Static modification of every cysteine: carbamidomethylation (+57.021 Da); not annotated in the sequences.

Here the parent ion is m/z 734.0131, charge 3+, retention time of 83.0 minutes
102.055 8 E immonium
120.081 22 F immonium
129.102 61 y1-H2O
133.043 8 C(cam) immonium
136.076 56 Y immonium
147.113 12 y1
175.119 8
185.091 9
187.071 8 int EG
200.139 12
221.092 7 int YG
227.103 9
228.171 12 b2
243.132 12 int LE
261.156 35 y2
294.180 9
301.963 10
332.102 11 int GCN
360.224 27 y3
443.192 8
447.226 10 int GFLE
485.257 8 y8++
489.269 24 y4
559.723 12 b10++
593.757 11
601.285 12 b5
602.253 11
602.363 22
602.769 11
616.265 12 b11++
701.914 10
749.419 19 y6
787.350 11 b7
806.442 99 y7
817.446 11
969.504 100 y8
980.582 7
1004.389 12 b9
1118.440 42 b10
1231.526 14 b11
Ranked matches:
#1 VKDEEGEGCNIYGFLEVNK (confidence 99%)
Mass error: +0.9 ppm | Share of listed intensity explained: 82% | Backbone bonds with an ion: 12 of 18 | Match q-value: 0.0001 | Measured neutral mass: 2199.017 Da

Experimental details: The analysed material came from Arabidopsis thaliana. Recorded for this sample: strain: Columbia-0; genotype: wild type. Protease: trypsin. MS instrument: Q Exactive HF | fragmentation: HCD.